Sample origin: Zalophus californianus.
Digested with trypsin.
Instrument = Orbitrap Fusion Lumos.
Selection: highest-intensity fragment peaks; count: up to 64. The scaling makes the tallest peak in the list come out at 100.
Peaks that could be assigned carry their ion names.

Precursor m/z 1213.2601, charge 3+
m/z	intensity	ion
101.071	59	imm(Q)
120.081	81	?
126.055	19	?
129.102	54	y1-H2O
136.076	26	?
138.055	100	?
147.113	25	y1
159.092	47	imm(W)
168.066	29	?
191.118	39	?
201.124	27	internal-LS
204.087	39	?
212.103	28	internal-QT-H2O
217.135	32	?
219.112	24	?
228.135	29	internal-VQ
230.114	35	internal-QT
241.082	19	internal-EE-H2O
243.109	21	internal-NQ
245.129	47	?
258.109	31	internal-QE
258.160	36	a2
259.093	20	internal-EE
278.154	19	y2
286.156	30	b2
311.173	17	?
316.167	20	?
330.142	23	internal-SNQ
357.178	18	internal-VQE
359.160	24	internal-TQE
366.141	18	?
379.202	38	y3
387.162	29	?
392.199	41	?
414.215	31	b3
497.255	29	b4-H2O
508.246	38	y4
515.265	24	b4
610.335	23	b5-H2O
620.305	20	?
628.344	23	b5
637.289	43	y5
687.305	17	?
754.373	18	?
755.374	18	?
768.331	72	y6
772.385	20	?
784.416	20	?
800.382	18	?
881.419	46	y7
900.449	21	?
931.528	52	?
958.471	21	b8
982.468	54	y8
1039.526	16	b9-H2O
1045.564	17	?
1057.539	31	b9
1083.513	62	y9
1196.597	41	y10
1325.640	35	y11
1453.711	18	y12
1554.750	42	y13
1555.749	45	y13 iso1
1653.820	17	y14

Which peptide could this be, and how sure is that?
WVQTLSDQVQEEVLSNQVTQELTTLMEETMK, 0.99

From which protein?
Apolipoprotein E (APOE, Q7M2U7), residues 69 to 99.

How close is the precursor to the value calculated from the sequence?
Error +1.3 ppm vs. calculated m/z 1213.2586.

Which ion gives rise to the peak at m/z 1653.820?
It is y14 at m/z 1653.820: the last 14 residues (VTQELTTLMEETMK), charge 1+.